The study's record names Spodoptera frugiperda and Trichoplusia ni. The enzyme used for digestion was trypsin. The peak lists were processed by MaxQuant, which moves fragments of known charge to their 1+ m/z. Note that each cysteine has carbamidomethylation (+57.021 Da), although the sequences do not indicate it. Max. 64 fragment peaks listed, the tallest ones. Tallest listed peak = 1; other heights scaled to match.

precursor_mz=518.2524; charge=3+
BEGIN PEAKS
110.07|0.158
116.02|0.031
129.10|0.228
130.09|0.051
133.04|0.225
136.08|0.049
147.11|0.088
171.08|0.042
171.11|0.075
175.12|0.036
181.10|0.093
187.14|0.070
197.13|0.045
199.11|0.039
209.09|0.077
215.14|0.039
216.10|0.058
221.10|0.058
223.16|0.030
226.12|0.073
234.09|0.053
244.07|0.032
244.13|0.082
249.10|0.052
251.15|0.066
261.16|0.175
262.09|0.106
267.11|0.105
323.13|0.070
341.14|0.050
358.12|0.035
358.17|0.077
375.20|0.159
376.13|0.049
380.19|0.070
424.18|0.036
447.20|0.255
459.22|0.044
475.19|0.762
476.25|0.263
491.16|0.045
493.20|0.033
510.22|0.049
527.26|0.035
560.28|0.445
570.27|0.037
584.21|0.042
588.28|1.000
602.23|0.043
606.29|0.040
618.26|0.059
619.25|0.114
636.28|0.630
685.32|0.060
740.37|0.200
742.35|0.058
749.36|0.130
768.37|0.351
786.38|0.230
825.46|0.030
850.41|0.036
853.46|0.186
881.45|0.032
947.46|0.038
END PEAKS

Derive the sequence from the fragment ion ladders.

The precursor at m/z 518.2524, charge 3+, has a neutral mass of 1551.735 Da.

Beginning at water plus a proton (19.018), read the y ions from the C-terminus:
y1 147.11: +128.09 = K
y2 261.16: +114.05 = N
y3 375.20: +114.04 = N
y4 476.25: +101.05 = T
y5 636.28: +160.03 = C(+57.02)
y6 749.36: +113.08 = L/I
y7 850.41: +101.05 = T
y8 947.46: +97.05 = P
Delta (MH+ - last y): 605.28 = an unread stretch

b fragments, read from the N-terminus, starting with one proton (1.007):
b ion 493.20: +492.19 = an unread stretch
b ion 606.29: +113.09 = L/I

The steps fix <492.19>LPTLCTNNK, where a mass stands for residues that they leave open. Read L as L or I.

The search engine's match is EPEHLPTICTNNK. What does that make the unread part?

EPEH weighs 492.197, for the gap of 492.19.
Whole peptide: calculated 1551.735 Da, measured 1551.735.

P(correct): 99%
Peak labels: 588.28 is b5-H2O, 475.19 is b4-H2O, 636.28 is y5, 476.25 is y4, 786.38 is b7-H2O, 129.10 is y1-H2O, 133.04 is Imm-C(cam), 261.16 is y2, 375.20 is y3, 110.07 is Imm-H, 749.36 is y6, 619.25 is y5-NH3, 262.09 is CT internal, 267.11 is EH internal, 147.11 is y1, 244.13 is y2-NH3, 209.09 is b2-H2O, 358.17 is y3-NH3, 380.19 is EHL internal, 187.14 is TI-CO internal, 251.15 is HL internal, 618.26 is y5-H2O, 216.10 is TN internal, 234.09 is CT-CO internal, 249.10 is EH-H2O internal, 130.09 is y1-NH3, 376.13 is CTN internal, 197.13 is TI-H2O internal, 459.22 is y4-NH3, 606.29 is b5, 199.11 is a2, 215.14 is TI internal, 947.46 is y8, 850.41 is y7, 358.12 is CTN-H2O internal, 493.20 is b4, 244.07 is CT-H2O internal, 223.16 is HL-CO internal